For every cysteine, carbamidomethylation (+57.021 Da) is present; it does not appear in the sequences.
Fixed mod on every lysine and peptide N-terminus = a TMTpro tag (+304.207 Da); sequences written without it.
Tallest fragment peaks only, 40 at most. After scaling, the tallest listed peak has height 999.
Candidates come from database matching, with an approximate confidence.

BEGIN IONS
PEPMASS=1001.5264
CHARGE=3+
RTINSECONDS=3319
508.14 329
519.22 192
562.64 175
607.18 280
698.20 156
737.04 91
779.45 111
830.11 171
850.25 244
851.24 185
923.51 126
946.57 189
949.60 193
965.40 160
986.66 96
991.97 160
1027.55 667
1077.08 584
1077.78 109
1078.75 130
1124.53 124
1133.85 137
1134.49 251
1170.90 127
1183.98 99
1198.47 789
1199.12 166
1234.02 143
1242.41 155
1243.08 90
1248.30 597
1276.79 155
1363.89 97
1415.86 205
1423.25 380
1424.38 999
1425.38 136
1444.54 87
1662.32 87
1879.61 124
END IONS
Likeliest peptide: VDKGDSGQYTCYAVNEVGK
Certainty: almost certain, 99%
Formula: C112[13C]21H211N27[15N]6O42S
Calculated mass: 3001.5637 Da
Precursor error: -2.1 ppm
Backbone bonds with an ion: 12 of 18
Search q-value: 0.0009
Protein: Titin (TTN, Q8WZ42)
Precursor neutral mass: 3001.557 Da
Order not fixed by the main ion series: V1-D2, K3-D5, S6-Q8, C11-Y12
Explained peaks: 508.14 = y2+ | 519.22 = b2+ | 562.64 = b5++ | 607.18 = y3+ | 698.20 = b8++ | 830.11 = b10++ | 850.25 = y5+ | 923.51 = a3+ | 949.60 = y6+ | 991.97 = b12++ | 1027.55 = b13++ | 1077.08 = b14++ | 1134.49 = b15++ | 1198.47 = b16++ | 1234.02 = y17-NH3++ or y17-H2O++ | 1242.41 = y17++ | 1248.30 = b17++ | 1276.79 = b18++ | 1444.54 = y10+ | 1879.61 = y14+

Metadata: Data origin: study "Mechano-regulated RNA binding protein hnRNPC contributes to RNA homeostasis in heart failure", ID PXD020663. Source species: Homo sapiens. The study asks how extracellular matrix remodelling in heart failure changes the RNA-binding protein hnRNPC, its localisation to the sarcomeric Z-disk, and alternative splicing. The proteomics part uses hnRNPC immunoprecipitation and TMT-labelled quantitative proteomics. FASP tryptic digestion, TMTpro 16-plex or TMT 10-plex labelling, basic reversed-phase prefractionation into 10 concatenated fractions, nanoLC on C18 Orbitrap Fusion Lumos, data-dependent SPS-MS3 reporter quantitation. The digestion used trypsin. Mass spectrometer: Orbitrap Fusion Lumos. Fragmentation method: CID. Low-resolution MS/MS; allow 0.5 m/z on fragment masses.